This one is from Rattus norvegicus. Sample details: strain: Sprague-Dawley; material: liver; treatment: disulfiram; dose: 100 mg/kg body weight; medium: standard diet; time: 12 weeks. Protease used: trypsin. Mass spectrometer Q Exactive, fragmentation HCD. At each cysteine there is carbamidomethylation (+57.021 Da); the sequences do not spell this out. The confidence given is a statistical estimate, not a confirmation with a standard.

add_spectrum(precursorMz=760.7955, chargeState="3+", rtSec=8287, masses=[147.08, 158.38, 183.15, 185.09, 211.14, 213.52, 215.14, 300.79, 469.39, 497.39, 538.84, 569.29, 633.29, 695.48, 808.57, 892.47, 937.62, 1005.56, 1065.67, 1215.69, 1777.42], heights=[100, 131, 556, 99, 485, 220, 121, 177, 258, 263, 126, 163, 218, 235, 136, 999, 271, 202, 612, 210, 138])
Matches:
1. KIVLLAGWALFLFLAYKVSK (confidence 60%)
Neutral mass: 2279.365 Da
Ion assignments:
* 1215.69 = y10+
* 695.48 = b7+
* 1065.67 = b10+